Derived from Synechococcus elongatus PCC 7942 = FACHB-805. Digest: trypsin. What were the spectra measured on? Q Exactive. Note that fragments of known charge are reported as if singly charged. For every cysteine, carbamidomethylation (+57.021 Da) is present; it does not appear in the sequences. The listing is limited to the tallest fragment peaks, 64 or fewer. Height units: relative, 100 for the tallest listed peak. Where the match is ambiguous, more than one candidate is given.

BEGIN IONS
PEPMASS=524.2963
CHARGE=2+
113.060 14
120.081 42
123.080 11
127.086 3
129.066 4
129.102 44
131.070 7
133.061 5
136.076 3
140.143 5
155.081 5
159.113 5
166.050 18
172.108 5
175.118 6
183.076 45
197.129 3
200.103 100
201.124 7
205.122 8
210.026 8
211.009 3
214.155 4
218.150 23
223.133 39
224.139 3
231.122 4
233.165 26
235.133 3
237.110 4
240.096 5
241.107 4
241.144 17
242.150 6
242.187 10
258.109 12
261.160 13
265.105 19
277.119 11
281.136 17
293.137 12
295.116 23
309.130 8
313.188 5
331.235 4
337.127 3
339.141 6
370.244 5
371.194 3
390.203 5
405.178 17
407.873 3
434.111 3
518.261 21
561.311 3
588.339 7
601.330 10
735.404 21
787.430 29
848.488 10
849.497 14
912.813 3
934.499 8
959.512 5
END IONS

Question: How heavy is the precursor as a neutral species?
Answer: Using (m/z − 1.00728) × 2, the mass is 1046.578 Da.

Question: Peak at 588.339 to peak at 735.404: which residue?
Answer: Taking the difference yields 147.065, in agreement with phenylalanine (F), residue mass 147.068.

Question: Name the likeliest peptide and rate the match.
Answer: AQIFEQLKA
Confidence: 0.98

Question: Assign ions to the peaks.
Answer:
imm(F): 120.081
a2: 172.108
b2-NH3: 183.076
b2: 200.103
y2-NH3: 201.124
y2: 218.150
b3: 313.188
y3: 331.235
int QLK: 370.244
int EQL: 371.194
int IFE: 390.203
int FEQ: 405.178
int QIFE: 518.261
y5: 588.339
y6: 735.404
y7: 848.488
y8-NH3: 959.512